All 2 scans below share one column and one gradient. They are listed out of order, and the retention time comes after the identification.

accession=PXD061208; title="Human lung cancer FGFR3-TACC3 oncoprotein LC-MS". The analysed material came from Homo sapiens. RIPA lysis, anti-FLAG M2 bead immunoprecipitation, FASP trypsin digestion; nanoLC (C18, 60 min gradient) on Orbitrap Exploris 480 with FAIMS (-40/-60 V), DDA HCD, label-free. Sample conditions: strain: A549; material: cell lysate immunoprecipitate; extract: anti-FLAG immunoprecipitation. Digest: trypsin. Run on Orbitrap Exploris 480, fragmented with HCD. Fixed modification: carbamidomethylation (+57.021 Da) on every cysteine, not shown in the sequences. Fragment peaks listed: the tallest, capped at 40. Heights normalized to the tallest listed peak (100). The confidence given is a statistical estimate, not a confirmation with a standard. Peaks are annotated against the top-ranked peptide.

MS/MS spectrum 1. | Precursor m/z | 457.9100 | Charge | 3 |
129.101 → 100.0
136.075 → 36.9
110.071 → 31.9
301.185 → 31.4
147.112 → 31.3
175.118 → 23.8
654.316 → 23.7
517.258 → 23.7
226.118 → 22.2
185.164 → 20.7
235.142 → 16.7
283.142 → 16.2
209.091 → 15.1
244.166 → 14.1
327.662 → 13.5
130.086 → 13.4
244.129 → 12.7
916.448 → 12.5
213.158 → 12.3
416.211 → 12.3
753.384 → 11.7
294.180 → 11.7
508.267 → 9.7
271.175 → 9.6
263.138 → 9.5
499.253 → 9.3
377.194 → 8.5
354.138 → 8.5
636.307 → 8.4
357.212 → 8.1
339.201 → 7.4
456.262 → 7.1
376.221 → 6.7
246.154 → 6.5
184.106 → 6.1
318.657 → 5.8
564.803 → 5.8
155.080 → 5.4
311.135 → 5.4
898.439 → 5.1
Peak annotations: 147.112 (y1 +K), 244.166 (y2 +P), 301.185 (y3 +G), 416.211 (y4 +N[+0.9840]), 517.258 (y5 +T), 654.316 (y6 +H), 327.662 (y6^2), 753.384 (y7 +V), 377.194 (y7^2), 916.448 (y8 +Y), 564.803 (y10^2 +LV), 244.129 (b2 +DK), 357.212 (b3 +L), 129.101 (y1-H2O), 130.086 (y1-NH3), 499.253 (y5-H2O), 636.307 (y6-H2O), 318.657 (y6-H2O^2), 898.439 (y8-H2O), 226.118 (b2-H2O), 339.201 (b3-H2O), 155.080 (GP internal), 185.164 (LV-CO internal), 213.158 (LV internal), 235.142 (VY-CO internal), 263.138 (VY internal), 354.138 (HTN[+0.9840] internal), 376.221 (LVY internal), 110.071 (H immonium), 136.075 (Y immonium)
Match: DKLVYVHTN[+0.9840]GPK
Chance of being right: 99%
RT (min): 23.4

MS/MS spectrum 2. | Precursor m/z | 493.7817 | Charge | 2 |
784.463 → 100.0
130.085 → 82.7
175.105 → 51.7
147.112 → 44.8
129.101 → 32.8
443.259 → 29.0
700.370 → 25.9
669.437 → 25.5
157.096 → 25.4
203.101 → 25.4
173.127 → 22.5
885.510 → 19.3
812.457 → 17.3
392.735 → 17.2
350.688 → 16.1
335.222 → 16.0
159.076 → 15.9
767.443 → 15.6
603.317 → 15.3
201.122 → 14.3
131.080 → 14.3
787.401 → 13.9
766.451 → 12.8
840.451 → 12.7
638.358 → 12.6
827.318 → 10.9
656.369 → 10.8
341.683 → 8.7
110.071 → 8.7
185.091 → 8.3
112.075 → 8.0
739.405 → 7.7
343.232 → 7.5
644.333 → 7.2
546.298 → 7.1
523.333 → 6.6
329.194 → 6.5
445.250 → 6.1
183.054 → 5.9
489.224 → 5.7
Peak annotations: 147.112 (y1 +K), 343.232 (y3 +PV), 669.437 (y6 +GRL), 335.222 (y6^2), 784.463 (y7 +N[+0.9840]), 392.735 (y7^2), 885.510 (y8 +T), 443.259 (y8^2), 203.101 (b2 +TT), 644.333 (b6), 840.451 (b8 +PV), 129.101 (y1-H2O), 130.085 (y1-NH3), 767.443 (y7-NH3), 185.091 (b2-H2O), 175.105 (a2), 812.457 (a8)
Match: TTN[+0.9840]GRLPVK
Chance of being right: 99%
RT (min): 19.3